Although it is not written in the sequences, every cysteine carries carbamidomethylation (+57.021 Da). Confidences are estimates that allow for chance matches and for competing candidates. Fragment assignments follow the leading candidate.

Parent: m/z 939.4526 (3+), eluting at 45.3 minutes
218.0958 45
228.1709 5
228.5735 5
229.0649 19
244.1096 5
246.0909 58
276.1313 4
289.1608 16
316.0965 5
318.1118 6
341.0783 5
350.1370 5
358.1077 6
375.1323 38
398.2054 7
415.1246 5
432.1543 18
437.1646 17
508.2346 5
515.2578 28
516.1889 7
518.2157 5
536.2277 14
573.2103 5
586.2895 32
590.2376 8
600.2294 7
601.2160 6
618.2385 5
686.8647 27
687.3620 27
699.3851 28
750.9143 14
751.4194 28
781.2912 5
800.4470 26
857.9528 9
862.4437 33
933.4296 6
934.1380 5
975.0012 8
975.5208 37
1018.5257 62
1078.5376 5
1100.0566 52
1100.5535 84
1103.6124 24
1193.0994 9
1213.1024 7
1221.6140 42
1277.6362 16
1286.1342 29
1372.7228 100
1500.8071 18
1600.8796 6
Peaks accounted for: y2 at 289.16, y4 at 515.26, y5 at 586.29, y6 at 699.39, y7 at 862.44, y8 at 975.52, y9 at 1103.61, y12 at 1372.72, y12^2 at 686.86, y13 at 1500.81, y13^2 at 750.91, y14^2 at 800.45, y15^2 at 857.95, y17^2 at 975.00, y18^2 at 1018.53, y19^2 at 1100.06, y20^2 at 1193.10, y21^2 at 1221.61, y22^2 at 1286.13, b2 at 246.09, b3 at 375.13, b4 at 432.15, b5 at 618.24, b6 at 781.29, y21-NH3^2 at 1213.10, y22-NH3^2 at 1277.64, b2-NH3 at 229.06, b3-NH3 at 358.11, b4-NH3 at 415.12, b5-H2O at 600.23, b5-NH3 at 601.22, a2 at 218.10, a5 at 590.24, precursor-H2O^3 at 933.43, internal VK at 228.17, internal GW at 244.11, internal MEG at 318.11, internal AYD at 350.14, internal KPGD at 398.21, internal SAYD at 437.16, y12^2 M+1 at 687.36, y19^2 M+1 at 1100.55
Candidate peptides: {"NMEGWYSAYDVKPGDKLYIAPENR": "99%"}
Mods: none; Molecular formula: C127H186N32O39S; Error: +3.0 ppm; Matched intensity: 91%; Bonds covered: 17 of 23; From protein: Zinc metalloprotease (CCNA_03619, A0A0H3CCN8); Protein positions: 679-702

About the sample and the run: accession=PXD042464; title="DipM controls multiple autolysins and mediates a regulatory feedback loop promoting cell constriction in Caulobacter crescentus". The specimen is from Caulobacter vibrioides. Formaldehyde-crosslinked cells grown in M2G with xylose were lysed (French press, Triton X-100), anti-FLAG magnetic bead pull-down, on-bead trypsin digestion, C18 cleanup, LC-MS/MS on Q Exactive Plus. The sample: strain: NA1000 derivative; material: cells; extract: anti-FLAG co-immunoprecipitation after formaldehyde crosslinking. Protein cleavage by trypsin. Measured on Q Exactive Plus (HCD).